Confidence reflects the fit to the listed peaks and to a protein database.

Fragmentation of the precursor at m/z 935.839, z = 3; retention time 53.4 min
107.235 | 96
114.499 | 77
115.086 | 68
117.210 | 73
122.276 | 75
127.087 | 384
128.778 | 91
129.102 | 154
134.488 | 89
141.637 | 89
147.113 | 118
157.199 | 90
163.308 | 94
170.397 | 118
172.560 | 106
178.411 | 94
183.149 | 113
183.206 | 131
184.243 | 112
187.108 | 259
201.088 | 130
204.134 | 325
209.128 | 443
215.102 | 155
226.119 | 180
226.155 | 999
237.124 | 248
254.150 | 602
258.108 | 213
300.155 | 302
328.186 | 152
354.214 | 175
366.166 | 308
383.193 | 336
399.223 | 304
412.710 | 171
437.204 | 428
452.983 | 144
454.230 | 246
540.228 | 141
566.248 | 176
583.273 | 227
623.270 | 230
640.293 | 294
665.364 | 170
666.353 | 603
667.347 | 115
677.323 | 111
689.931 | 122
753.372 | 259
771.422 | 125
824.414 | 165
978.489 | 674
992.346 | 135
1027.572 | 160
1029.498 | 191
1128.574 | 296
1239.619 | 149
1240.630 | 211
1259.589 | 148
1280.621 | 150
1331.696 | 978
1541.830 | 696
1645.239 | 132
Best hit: [Delta:H(2)C(2)]-QVEAEGIAIDVLPLPQKPTDFSGAVGK
Assignment confidence: very likely
Modified residues: an acetaldehyde adduct on the N-terminus; Calculated monoisotopic mass: 2804.4960 Da; Intensity explained: 71%; Cleavages seen: 13 of 26; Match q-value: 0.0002
Fragment ions: a2 at 226.155; y13 at 1331.696; y15 at 1541.830; y10 at 978.489; y13^2 at 666.353; b2 at 254.150; b4-NH3 at 437.204; a1 at 127.087; b3 at 383.193; y2 at 204.134; b3-NH3 at 366.166; int. AIDV at 399.223; int. VEA at 300.155; b6 at 640.293; y2-NH3 at 187.108; b7 at 753.372; b2-NH3 at 237.124; b4 at 454.230; b6-NH3 at 623.270; b5 at 583.273; int. AEG at 258.108; int. PQ at 226.119; b5-NH3 at 566.248; int. PQK at 354.214; y7 at 665.364; b8 at 824.414; int. DV at 215.102; y1-H2O at 129.102; int. IDV at 328.186; int. EA at 201.088; y15^2 at 771.422; y1 at 147.113

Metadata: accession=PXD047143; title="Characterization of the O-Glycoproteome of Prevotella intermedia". Origin (species): Prevotella intermedia ATCC 25611 = DSM 20706. Sample details: strain: ATCC 25611. The proteins were cleaved with trypsin. Run on Orbitrap Fusion Lumos.